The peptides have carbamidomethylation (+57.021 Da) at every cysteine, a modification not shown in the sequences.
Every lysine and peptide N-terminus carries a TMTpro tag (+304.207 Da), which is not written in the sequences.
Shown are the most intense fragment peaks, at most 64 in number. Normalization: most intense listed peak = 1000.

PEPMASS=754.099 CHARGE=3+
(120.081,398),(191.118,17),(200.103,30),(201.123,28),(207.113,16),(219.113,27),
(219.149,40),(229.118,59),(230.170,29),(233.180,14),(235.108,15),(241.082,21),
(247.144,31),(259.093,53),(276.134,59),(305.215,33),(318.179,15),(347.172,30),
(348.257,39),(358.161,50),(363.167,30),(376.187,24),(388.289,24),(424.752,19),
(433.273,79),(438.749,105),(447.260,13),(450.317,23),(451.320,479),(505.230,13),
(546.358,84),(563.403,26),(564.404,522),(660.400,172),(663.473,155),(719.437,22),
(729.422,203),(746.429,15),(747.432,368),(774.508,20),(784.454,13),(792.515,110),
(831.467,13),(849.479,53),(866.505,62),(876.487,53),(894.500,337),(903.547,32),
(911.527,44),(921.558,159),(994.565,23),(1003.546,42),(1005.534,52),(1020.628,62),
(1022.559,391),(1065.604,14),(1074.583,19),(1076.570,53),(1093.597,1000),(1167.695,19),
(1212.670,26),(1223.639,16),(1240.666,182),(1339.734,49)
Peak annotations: 1093.597 b7 | 564.404 y2 | 451.320 y1 | 120.081 imm. F | 1022.559 b6 | 747.432 b4 | 894.500 b5 | 729.422 b4-18 | 1240.666 b8 | 660.400 b3 | 921.558 y5 | 663.473 y3 | 792.515 y4 | 546.358 b2 | 433.273 b1 | 1020.628 y6 | 866.505 a5 | 276.134 int(FQ) | 229.118 int(VE) | 876.487 b5-18 | 259.093 int(EE) | 1076.570 b7-17 | 1005.534 b6-17 | 358.161 int(VEE) | 1339.734 b9 | 219.149 int(FV-28) | 305.215 cleaved tag | 903.547 y5-18 | 247.144 int(FV) | 363.167 int(SFQ) | 347.172 int(FQA) | 200.103 int(QA) | 201.123 int(VE-28) | 219.113 int(AF) | 1212.670 a8 | 376.187 int(FVE) | 994.565 a6 | 719.437 a4 | 241.082 int(EE-18) | 774.508 y4-18 | 1167.695 y7 | 191.118 int(AF-28) | 207.113 int(SF-28) | 1223.639 b8-17 | 235.108 int(SF) | 318.179 int(AFV) | 1065.604 a7 | 505.230 int(FVEE)
Ranking: {"QINSFQAFVEEVLK": 0.99}
Molecular formula: C92[13C]14H168N20[15N]4O29
Calculated mass: 2259.2760 Da
Intensity explained: 92%
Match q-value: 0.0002
Neutral mass: 2259.275 Da

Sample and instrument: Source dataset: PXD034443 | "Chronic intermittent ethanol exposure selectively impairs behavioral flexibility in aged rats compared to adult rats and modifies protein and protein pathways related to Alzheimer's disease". Material from Rattus norvegicus was analysed. Peptides were produced with trypsin as the protease. Spectra were acquired on Q Exactive HF.